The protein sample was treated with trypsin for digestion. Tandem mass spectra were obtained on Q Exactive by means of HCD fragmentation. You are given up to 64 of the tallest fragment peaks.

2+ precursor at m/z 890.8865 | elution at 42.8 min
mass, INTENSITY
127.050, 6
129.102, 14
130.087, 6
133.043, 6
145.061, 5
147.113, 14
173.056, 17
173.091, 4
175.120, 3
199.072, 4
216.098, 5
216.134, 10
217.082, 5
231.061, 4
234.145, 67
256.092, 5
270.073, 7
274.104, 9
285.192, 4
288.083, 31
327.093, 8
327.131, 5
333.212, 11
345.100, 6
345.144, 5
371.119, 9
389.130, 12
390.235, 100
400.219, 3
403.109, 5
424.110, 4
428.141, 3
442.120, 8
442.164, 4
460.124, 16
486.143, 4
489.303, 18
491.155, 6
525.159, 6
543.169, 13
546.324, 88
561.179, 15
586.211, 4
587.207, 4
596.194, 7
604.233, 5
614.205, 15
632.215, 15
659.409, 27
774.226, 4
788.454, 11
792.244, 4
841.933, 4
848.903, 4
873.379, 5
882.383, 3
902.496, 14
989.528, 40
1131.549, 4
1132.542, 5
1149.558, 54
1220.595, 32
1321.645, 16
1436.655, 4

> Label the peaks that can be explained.
* 147.113 = y1
* 234.145 = y2
* 333.212 = y3
* 390.235 = y4
* 489.303 = y5
* 546.324 = y6
* 659.409 = y7
* 788.454 = y8
* 902.496 = y9
* 989.528 = y10
* 1149.558 = y11
* 1220.595 = y12
* 1321.645 = y13
* 173.056 = b2
* 288.083 = b3
* 561.179 = b6
* 632.215 = b7
* 792.244 = b8
* 129.102 = y1-18
* 130.087 = y1-17
* 216.134 = y2-18
* 1131.549 = y11-18
* 270.073 = b3-18
* 327.093 = b4-18
* 442.120 = b5-18
* 543.169 = b6-18
* 614.205 = b7-18
* 145.061 = a2
* 173.091 = int TA
* 199.072 = int DT-18
* 217.082 = int DT
* 231.061 = int DN[+0.9840]
* 256.092 = int GDT-18
* 274.104 = int GDT
* 389.130 = int N[+0.9840]GDT
* 403.109 = int DN[+0.9840]GD
* 491.155 = int C[+57.0215]SNE
* 133.043 = imm(C(cam))

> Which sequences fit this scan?
GDN[+0.9840]GDTAC[+57.0215]SNEIGVGVSK
Assignment confidence: confident, 99%
Competing matches: none in contention

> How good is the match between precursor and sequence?
A theoretical m/z of 890.8863 puts the error at +0.2 ppm.

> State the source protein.
Fibrillin-1 (FBN1, P35555, Homo sapiens), residues 1542 to 1559 (not unique: other genes encoding it, 1).

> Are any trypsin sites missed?
No site was missed.